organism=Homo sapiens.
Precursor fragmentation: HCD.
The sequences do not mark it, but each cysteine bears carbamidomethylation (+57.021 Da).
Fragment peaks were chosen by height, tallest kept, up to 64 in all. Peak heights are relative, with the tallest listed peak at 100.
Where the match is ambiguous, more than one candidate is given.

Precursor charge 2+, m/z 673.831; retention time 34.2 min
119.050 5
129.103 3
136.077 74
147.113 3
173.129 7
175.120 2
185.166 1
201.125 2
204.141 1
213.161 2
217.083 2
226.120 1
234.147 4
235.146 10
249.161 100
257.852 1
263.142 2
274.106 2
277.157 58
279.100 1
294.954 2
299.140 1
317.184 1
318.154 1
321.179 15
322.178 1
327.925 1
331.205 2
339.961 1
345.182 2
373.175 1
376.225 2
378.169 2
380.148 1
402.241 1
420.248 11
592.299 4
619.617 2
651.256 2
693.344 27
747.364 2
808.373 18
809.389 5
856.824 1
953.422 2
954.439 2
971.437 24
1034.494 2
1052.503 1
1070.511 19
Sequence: YLVYDTGDVSSK (prob. 99%)
PTMs: none | Monoisotopic mass: 1345.6402 Da | Cleavages seen: 9 of 11 | Species: Homo sapiens | Measured neutral mass: 1345.647 Da | Order not fixed by the main ion series: Y1-L2, G7-D8
Identified fragments: 129.10 y1-H2O; 136.08 Imm-Y; 147.11 y1; 185.17 int. LV-CO; 213.16 int. LV; 217.08 int. DT; 234.15 y2; 235.15 int. VY-CO; 249.16 a2; 263.14 int. VY; 274.11 int. DTG; 277.16 b2; 279.10 int. YD; 321.18 y3; 373.18 int. TGDV; 376.23 b3; 378.17 int. VYD; 380.15 int. YDT; 402.24 y4-H2O; 420.25 y4; 592.30 y6; 693.34 y7; 808.37 y8; 953.42 y9-H2O; 971.44 y9; 1052.50 y10-H2O; 1070.51 y10